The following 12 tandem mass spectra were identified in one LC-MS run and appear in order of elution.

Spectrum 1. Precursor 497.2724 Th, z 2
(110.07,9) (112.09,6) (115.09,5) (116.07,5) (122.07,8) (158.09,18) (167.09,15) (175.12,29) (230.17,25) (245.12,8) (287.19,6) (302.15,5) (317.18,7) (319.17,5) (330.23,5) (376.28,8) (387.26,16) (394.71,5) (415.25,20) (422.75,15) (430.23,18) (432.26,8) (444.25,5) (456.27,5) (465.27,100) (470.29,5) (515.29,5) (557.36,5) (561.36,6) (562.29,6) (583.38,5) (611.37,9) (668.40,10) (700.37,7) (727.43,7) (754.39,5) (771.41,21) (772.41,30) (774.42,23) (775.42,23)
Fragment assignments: y1 +R (175.12), y3 +GS (319.17), y4 +L (432.26), b1 +[TMT6plex]-G (287.19), b2 +Q (415.25), b3 +M[Oxidation] (562.29), y1-NH3 (158.09), y2-NH3 (245.12), y3-NH3 (302.15), y5-CH4SO (515.29), b4-CH4SO (611.37), b5-CH4SO (668.40), a2 (387.26), p-CH4SO²⁺ (465.27), imm R-NH3 (112.09), cleaved tag (230.17)
Rank 1: [TMT6plex]-GQM[Oxidation]LGSR
Certainty: very high, 98%

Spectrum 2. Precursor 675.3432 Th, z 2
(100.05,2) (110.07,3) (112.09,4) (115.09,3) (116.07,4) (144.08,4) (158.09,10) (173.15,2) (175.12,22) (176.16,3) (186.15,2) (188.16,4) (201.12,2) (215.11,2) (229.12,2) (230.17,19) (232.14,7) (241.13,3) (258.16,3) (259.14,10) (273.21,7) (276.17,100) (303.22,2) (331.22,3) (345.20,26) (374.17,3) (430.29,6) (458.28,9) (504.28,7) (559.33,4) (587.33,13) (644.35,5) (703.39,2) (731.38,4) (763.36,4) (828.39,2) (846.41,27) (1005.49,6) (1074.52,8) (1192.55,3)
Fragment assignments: y1 +R (175.12), y2 +T (276.17), y4 +ID (504.28), y7 +GSD (763.36), y9 +LE (1005.49), b1 +[TMT6plex]-D (345.20), b2 +L (458.28), b3 +E (587.33), b4 +G (644.35), b5 +S (731.38), b6 +D (846.41), b8 +ID (1074.52), y1-NH3 (158.09), y2-H2O (258.16), y2-NH3 (259.14), y3-NH3 (374.17), b6-H2O (828.39), a2 (430.29), a3 (559.33), a5 (703.39), int DI-CO (201.12), int DI (229.12), imm R-NH3 (112.09), cleaved tag (230.17)
Rank 1: [TMT6plex]-DLEGSDIDTR
Certainty: very high, 99%

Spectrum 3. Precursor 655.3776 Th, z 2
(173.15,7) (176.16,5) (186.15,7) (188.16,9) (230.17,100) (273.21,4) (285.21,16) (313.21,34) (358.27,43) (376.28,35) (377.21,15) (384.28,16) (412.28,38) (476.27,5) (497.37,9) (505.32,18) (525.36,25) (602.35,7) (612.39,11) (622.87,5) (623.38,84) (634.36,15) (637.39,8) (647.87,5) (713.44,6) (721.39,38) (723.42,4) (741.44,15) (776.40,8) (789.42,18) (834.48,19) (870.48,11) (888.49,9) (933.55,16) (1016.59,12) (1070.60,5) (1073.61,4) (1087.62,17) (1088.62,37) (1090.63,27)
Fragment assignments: y1 +K[TMT6plex] (376.28), y2 +E (505.32), y3 +E (634.36), y4 +S (721.39), y5 +I (834.48), y6 +V (933.55), b1 +[TMT6plex]-M[Oxidation] (377.21), b2 +V (476.27), y1-H2O (358.27), b2-CH4SO (412.28), b3-CH4SO (525.36), b4-CH4SO (612.39), b5-CH4SO (741.44), b6-CH4SO (870.48), p-CH4SO²⁺ (623.38), cleaved tag (230.17)
Rank 1: [TMT6plex]-M[Oxidation]VISEEK[TMT6plex]
Certainty: very high, 99%

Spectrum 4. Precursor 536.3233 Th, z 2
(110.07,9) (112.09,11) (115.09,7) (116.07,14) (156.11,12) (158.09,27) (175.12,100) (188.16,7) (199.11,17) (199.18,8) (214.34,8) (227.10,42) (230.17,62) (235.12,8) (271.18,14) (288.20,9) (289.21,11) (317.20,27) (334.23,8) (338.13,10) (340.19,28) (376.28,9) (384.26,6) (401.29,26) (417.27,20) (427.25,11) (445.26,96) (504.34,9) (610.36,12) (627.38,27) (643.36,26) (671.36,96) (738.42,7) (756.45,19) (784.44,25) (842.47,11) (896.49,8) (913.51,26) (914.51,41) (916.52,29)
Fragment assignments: y1 +R (175.12), y2 +L (288.20), y3 +L (401.29), y5 +PE (627.38), b1 +[TMT6plex]-S (317.20), b2 +Q (445.26), b4 +PE (671.36), b5 +L (784.44), y1-NH3 (158.09), y2-NH3 (271.18), y3-NH3 (384.26), y5-NH3 (610.36), y6-NH3 (738.42), b2-H2O (427.25), a1 (289.21), a2 (417.27), a4 (643.36), a5 (756.45), int PE-CO (199.11), int PE (227.10), int PEL (340.19), imm R-NH3 (112.09), cleaved tag (230.17)
Rank 1: [TMT6plex]-SQPELLR
Certainty: very high, 99%

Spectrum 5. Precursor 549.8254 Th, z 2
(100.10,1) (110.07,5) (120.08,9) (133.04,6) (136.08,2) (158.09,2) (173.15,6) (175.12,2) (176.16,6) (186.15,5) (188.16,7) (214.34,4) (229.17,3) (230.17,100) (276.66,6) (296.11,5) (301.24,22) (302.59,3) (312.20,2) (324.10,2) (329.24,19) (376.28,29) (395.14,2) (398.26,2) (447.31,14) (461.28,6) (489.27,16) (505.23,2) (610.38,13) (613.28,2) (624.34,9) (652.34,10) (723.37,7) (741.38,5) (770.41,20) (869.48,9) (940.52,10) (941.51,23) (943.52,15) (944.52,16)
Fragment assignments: y1 +K[TMT6plex] (376.28), y2 +A (447.31), y7 (943.52), b6 (652.34), b7 +A (723.37), a6 (624.34), cleaved tag (230.17), y7 isotope (944.52)
Rank 1: [Acetyl]-LPAQEAAK[TMT6plex]
Certainty: high, 90%

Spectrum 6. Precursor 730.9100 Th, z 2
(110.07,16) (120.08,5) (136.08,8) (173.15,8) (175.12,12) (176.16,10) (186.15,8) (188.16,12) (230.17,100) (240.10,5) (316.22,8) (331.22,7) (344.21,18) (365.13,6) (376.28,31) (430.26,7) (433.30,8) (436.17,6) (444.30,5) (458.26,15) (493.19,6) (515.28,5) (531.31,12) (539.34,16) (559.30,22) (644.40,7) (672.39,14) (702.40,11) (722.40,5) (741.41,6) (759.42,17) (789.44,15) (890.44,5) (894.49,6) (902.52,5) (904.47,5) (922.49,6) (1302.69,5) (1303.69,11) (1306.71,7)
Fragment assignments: y1 +K[TMT6plex] (376.28), y2 +Y (539.34), y3 +Y (702.40), y4 +S (789.44), y5 +L (902.52), b1 +[TMT6plex]-N (344.21), b2 +N (458.26), b3 +T (559.30), b4 +L (672.39), b5 +S (759.42), b6 +Y (922.49), b5-H2O (741.41), b6-H2O (904.47), a1 (316.22), a2 (430.26), a3 (531.31), a4 (644.40), a6 (894.49), p-NH3²⁺ (722.40), imm Y (136.08), cleaved tag (230.17)
Rank 1: [TMT6plex]-NNTLSYYK[TMT6plex]
Certainty: high, 90%

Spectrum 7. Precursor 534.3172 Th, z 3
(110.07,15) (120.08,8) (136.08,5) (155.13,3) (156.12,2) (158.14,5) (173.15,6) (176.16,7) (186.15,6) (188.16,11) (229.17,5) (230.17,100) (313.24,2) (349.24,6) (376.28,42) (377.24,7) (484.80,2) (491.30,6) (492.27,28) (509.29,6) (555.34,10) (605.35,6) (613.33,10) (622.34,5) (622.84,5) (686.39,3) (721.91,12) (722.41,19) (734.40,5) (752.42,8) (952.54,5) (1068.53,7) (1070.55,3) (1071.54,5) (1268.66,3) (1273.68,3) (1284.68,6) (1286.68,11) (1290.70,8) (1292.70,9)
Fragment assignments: y1 +K[TMT6plex] (376.28), y2 +D (491.30), y3 +N (605.35), y4 +F (752.42), y5²⁺ +K[TMT6plex] (555.34), b1 +[TMT6plex]-F (377.24), b2 +D (492.27), b6²⁺ (613.33), y4-H2O (734.40), a1 (349.24), imm F (120.08), cleaved tag (230.17)
Rank 1: [TMT6plex]-FDK[TMT6plex]FNDK[TMT6plex]
Certainty: very high, 99%

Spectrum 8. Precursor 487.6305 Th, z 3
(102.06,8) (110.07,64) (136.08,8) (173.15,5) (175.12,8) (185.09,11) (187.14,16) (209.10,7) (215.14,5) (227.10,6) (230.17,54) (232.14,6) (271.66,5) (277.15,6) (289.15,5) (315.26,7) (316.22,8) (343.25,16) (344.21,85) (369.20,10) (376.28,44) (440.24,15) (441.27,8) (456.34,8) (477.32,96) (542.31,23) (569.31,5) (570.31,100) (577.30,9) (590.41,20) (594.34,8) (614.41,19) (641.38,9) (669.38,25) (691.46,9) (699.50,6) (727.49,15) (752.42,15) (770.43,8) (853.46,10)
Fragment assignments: y1 +K[TMT6plex] (376.28), y2 +T (477.32), y3 +I (590.41), y4 +T (691.46), b1 +[TMT6plex]-N (344.21), b2 +P (441.27), b3 +E (570.31), b4 +V (669.38), b5 +T (770.43), b5-H2O (752.42), b6-H2O (853.46), a1 (316.22), a3 (542.31), a4 (641.38), int TI-CO (187.14), int TI (215.14), int PE (227.10), imm E (102.06), cleaved tag (230.17)
Rank 1: [TMT6plex]-NPEVTTITK[TMT6plex]
Certainty: very high, 99%

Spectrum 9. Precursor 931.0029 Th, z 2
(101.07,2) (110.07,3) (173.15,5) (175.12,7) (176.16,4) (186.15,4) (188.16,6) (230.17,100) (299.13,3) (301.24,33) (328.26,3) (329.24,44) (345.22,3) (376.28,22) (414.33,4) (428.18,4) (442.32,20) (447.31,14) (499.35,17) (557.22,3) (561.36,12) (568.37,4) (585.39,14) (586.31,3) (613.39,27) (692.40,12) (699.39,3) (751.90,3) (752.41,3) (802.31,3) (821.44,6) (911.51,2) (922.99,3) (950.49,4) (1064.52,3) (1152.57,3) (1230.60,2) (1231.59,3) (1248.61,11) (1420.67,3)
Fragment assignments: y1 +K[TMT6plex] (376.28), y2 +A (447.31), y3 +N (561.36), y4 +M (692.40), y5 +E (821.44), y6 +E (950.49), y7 +N (1064.52), y9 +PS (1248.61), b1 +[TMT6plex]-V (329.24), b2 +L (442.32), b3 +G (499.35), b4 +N (613.39), b7 +PSN (911.51), y9-H2O (1230.60), y9-NH3 (1231.59), b9-NH3 (1152.57), a1 (301.24), a2 (414.33), a4 (585.39), int NPS (299.13), int PSNE (428.18), int PSNEE (557.22), cleaved tag (230.17)
Rank 1: [TMT6plex]-VLGNPSNEEMNAK[TMT6plex]
Certainty: very high, 99%

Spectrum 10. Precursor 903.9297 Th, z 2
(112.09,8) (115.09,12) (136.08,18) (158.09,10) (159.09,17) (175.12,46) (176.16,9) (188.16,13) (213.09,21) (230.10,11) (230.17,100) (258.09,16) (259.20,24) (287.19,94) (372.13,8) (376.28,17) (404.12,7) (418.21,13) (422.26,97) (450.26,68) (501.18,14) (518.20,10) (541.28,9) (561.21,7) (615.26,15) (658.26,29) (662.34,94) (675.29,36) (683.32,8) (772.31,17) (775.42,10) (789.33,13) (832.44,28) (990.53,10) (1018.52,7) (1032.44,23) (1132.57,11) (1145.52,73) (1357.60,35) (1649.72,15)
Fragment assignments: y1 +R (175.12), y4 +GGE (418.21), y6 +PC[Carbamidomethyl] (675.29), y7 +N (789.33), y9 +GW (1032.44), y10 +I (1145.52), y12 +PD (1357.60), b1 +[TMT6plex]-G (287.19), b2 +Y (450.26), b4 +PD (662.34), b5 +I (775.42), b6 +G (832.44), b7 +W (1018.52), b8 +N (1132.57), y1-NH3 (158.09), y5-NH3 (561.21), y6-NH3 (658.26), y7-NH3 (772.31), a1 (259.20), a2 (422.26), a7 (990.53), int PD (213.09), int PC[Carbamidomethyl]-CO (230.10), int PC[Carbamidomethyl] (258.09), int NPC[Carbamidomethyl] (372.13), int C[Carbamidomethyl]GGE (404.12), int PC[Carbamidomethyl]GGE (501.18), int PDIGWN (683.32), imm R-NH3 (112.09), imm Y (136.08), imm W (159.09), cleaved tag (230.17)
Rank 1: [TMT6plex]-GYPDIGWNPC[Carbamidomethyl]GGER
Certainty: very high, 99%

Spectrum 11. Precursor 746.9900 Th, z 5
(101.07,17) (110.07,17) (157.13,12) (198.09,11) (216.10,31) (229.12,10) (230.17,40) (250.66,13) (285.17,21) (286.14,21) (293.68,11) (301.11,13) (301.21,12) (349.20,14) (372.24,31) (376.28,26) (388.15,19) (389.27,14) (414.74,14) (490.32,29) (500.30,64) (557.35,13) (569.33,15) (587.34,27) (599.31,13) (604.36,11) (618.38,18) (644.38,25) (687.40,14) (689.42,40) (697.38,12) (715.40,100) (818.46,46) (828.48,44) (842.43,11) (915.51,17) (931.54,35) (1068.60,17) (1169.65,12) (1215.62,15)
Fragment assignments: y1 +K[TMT6plex] (376.28), y2 +N (490.32), y3 +Q (618.38), y4 +A (689.42), y5 +E (818.46), y6 +L (931.54), y7 +H (1068.60), y8 +T (1169.65), b1 +[TMT6plex]-A (301.21), b2 +A (372.24), int IGD (286.14), imm Q (101.07), imm H (110.07), cleaved tag (230.17)
Rank 1: [TMT6plex]-AAIANLC[Carbamidomethyl]IGDLITAIDGEDTSSMTHLEAQNK[TMT6plex]
Certainty: high, 90%

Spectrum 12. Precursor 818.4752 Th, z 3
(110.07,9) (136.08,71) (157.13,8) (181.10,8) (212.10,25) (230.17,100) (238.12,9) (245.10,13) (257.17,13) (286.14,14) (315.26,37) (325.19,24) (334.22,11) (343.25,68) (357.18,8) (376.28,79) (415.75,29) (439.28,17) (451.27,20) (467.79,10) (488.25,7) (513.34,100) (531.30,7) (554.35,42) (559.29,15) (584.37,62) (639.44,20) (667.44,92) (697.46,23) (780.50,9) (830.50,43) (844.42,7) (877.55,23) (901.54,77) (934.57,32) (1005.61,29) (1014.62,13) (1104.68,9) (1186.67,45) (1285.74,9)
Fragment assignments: y1 +K[TMT6plex] (376.28), y2 +H (513.34), y2²⁺ (257.17), y3 +A (584.37), y4 +L (697.46), b1 +[TMT6plex]-I (343.25), b3 +PN (554.35), b4 +I (667.44), b5 +Y (830.50), b6 +A (901.54), b7 +I (1014.62), b9 +GD (1186.67), b10 +V (1285.74), y6-CH4SO (877.55), y7-CH4SO (934.57), y8-CH4SO (1005.61), y9-CH4SO (1104.68), a1 (315.26), a4 (639.44), int PN (212.10), int PM[Oxidation] (245.10), int IGD (286.14), int PNI (325.19), int AIGD (357.18), int PNIY (488.25), int PNIYA (559.29), imm H (110.07), imm Y (136.08), cleaved tag (230.17)
Rank 1: [TMT6plex]-IPNIYAIGDVVAGPM[Oxidation]LAHK[TMT6plex]
Certainty: very high, 99%

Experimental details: The sample material stems from Mus musculus. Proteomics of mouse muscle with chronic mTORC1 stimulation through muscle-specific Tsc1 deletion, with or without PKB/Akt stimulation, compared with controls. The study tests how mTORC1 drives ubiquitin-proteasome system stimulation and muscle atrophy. Experimental condition: material: skeletal muscle. Digested with trypsin. Note that the instrument was Q Exactive HF.